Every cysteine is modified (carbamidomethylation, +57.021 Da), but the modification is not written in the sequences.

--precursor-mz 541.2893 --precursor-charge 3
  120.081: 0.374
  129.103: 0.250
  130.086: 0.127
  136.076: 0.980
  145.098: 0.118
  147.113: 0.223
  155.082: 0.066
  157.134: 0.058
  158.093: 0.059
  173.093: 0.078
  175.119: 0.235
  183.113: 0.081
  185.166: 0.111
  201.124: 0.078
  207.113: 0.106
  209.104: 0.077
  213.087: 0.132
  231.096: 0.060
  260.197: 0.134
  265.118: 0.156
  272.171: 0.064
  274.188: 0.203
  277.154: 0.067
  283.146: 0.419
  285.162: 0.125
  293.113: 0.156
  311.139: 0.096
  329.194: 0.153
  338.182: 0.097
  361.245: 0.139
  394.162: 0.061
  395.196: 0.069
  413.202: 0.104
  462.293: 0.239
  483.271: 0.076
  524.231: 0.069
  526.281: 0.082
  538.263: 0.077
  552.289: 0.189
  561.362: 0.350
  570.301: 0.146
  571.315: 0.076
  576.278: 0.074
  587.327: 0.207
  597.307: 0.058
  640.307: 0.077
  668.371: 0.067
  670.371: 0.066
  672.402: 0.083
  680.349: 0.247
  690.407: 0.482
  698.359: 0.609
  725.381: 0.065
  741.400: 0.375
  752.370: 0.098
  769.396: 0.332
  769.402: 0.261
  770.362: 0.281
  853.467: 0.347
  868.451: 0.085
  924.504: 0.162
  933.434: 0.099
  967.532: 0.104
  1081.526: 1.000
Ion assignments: {"147.113": "y1", "260.197": "y2", "361.245": "y3", "462.293": "y4", "561.362": "y5", "690.407": "y6", "853.467": "y7", "924.504": "y8", "173.093": "b2", "329.194": "b3", "483.271": "b5", "570.301": "b6", "698.359": "b7", "769.396": "b8", "129.103": "y1-H2O", "130.086": "y1-NH3", "155.082": "b2-H2O", "552.289": "b6-H2O", "680.349": "b7-H2O", "752.370": "b8-NH3", "145.098": "a2", "741.400": "a8", "183.113": "VT-H2O internal", "201.124": "VT internal", "265.118": "YE-CO internal", "293.113": "YE internal", "136.076": "immonium Y"}
Best candidate: TARPGSQAYEVTTIK
Estimated confidence: secure, 99%
PTMs: none
Calculated monoisotopic mass: 1620.8471 Da
Error: -0.7 ppm
Intensity explained: 54%
Cleavages seen: 12 of 14
Organism: Sordaria macrospora
Precursor neutral mass: 1620.846 Da

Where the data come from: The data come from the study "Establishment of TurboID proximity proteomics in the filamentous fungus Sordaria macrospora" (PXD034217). The sample was taken from Sordaria macrospora. Experimental condition: material: mycelium; medium: Sordaria Westergaard's medium with 50 nM biotin and 40 mg/L arginine; time: 4 days growth; treatment: biotin boost 10 µM, 30 min; extract: biotin affinity purification (Strep-Tactin). The sample was digested using trypsin. Instrument = Q Exactive HF. Fragment m/z values are singly charged equivalents where a charge could be assigned, and as recorded otherwise.